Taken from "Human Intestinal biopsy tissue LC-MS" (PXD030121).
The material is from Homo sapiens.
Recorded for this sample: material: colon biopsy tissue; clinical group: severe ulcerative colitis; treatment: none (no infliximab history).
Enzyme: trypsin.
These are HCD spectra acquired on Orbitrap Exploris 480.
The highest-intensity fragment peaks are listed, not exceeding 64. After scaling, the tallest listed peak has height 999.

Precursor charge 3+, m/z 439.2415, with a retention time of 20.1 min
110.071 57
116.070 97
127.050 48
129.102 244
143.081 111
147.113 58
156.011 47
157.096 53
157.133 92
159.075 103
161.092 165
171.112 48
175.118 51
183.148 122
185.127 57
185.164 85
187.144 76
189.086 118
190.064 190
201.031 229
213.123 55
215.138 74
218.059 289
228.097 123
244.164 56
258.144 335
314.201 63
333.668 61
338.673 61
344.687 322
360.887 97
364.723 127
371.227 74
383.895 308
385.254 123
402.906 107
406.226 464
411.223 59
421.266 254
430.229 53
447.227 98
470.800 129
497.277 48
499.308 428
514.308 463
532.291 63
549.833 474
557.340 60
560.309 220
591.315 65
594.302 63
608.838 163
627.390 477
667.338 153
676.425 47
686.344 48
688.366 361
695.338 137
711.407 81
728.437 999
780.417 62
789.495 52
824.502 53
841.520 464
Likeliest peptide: GC(cam)TGVITLNRPK
Assignment confidence: 99%
PTMs: carbamidomethylation on C2 | Share of listed intensity explained: 54% | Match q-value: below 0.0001 | Protein match: 3-hydroxyisobutyryl-CoA hydrolase, mitochondrial (HIBCH, Q6NVY1) | Protein positions: 44-55 | Precursor neutral mass: 1314.703 Da | Order not fixed by the main ion series: G1-C2, N9-R10
Ion assignments:
110.071 57 = unknown
116.070 97 = unknown
127.050 48 = unknown
129.102 244 = y1-H2O
143.081 111 = unknown
147.113 58 = y1
156.011 47 = unknown
157.096 53 = GV internal
157.133 92 = unknown
159.075 103 = TG internal
161.092 165 = unknown
171.112 48 = unknown
175.118 51 = unknown
183.148 122 = unknown
185.127 57 = unknown
185.164 85 = unknown
187.144 76 = IT-CO internal
189.086 118 = unknown
190.064 190 = a2
201.031 229 = unknown
213.123 55 = unknown
215.138 74 = IT internal
218.059 289 = b2
228.097 123 = unknown
244.164 56 = y2
258.144 335 = TGV internal
314.201 63 = y5++
333.668 61 = unknown
338.673 61 = unknown
344.687 322 = unknown
360.887 97 = unknown
364.723 127 = y6++
371.227 74 = TGVI internal
383.895 308 = unknown
385.254 123 = unknown
402.906 107 = unknown
406.226 464 = unknown
411.223 59 = unknown
421.266 254 = y7++
430.229 53 = unknown
447.227 98 = unknown
470.800 129 = y8++
497.277 48 = y4-NH3
499.308 428 = y9++
514.308 463 = y4
532.291 63 = unknown
549.833 474 = y10++
557.340 60 = unknown
560.309 220 = unknown
591.315 65 = unknown
594.302 63 = unknown
608.838 163 = unknown
627.390 477 = y5
667.338 153 = unknown
676.425 47 = unknown
686.344 48 = unknown
688.366 361 = unknown
695.338 137 = unknown
711.407 81 = y6-NH3
728.437 999 = y6
780.417 62 = unknown
789.495 52 = unknown
824.502 53 = y7-NH3
841.520 464 = y7